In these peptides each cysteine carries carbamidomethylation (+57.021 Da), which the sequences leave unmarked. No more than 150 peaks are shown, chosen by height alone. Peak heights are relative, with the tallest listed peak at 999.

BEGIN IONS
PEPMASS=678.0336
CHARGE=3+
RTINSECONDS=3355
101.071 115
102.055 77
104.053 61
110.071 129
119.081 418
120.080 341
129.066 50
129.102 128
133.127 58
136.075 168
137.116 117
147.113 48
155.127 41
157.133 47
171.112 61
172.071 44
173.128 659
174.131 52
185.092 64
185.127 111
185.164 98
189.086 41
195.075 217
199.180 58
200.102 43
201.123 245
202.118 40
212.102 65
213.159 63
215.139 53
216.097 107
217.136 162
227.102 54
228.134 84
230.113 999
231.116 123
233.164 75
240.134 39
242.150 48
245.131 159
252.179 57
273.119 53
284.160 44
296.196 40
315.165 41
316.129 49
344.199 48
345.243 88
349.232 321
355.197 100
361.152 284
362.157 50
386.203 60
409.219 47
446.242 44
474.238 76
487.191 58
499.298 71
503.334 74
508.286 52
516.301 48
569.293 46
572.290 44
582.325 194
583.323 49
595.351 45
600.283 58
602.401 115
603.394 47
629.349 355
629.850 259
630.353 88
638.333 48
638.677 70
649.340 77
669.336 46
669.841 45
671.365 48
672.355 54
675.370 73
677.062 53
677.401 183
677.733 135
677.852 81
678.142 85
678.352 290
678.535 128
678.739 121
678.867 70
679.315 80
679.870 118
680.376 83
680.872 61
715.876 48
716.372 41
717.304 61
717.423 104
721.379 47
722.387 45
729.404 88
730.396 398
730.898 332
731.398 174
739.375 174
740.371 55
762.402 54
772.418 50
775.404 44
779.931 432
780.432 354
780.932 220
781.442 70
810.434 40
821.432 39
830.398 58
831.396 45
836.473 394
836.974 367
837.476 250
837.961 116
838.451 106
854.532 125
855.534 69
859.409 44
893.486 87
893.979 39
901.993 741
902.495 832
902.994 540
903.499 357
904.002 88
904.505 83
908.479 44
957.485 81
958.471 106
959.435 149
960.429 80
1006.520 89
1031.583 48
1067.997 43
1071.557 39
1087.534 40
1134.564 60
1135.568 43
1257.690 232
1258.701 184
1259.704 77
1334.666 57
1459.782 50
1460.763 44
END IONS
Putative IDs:
#1 TQMLVTTPEKWDVVTRK - almost certain
PTMs: none
Chemical formula: C90H150N24O27S
Monoisotopic mass: 2031.0823 Da
Error: -1.6 ppm
Explained intensity: 50%
Backbone bonds with an ion: 10 of 16
Stretches of unproven order: T1-Q2, P8-E9, K10-W11, V13-R16
What each peak is:
147.113	y1
602.401	y5
717.423	y6
516.301	y8 2+
1257.690	y10
629.349	y10 2+
679.870	y11 2+
1459.782	y12
730.396	y12 2+
779.931	y13 2+
836.473	y14 2+
901.993	y15 2+
230.113	b2
361.152	b3
474.238	b4
775.404	b7
129.102	y1-H2O
671.365	y11-NH3 2+
893.486	y15-NH3 2+
212.102	b2-H2O
202.118	a2
446.242	a4
672.355	prec-NH3 3+
344.199	internal MLV
355.197	internal PEK
101.071	Q immonium
102.055	E immonium
104.053	M immonium
231.116	b2 isotope
362.157	b3 isotope
629.850	y10 2+ isotope
630.353	y10 2+ 2nd isotope
680.376	y11 2+ isotope
680.872	y11 2+ 2nd isotope
730.898	y12 2+ isotope
731.398	y12 2+ 2nd isotope
780.432	y13 2+ isotope
780.932	y13 2+ 2nd isotope
836.974	y14 2+ isotope
837.476	y14 2+ 2nd isotope
902.495	y15 2+ isotope
902.994	y15 2+ 2nd isotope
903.499	y15 2+ 3rd isotope
1258.701	y10 isotope
1259.704	y10 2nd isotope

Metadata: Sample organism: Homo sapiens. Recorded for this sample: extract: whole proteome; method: triplex SILAC (light/medium/heavy), basic reversed-phase fractionation, Q Exactive; silac mix: light lenalidomide 1 uM, medium lenalidomide 10 uM, heavy DMSO; fraction: 14. Protease for the digest: trypsin. Precursors were fragmented using HCD.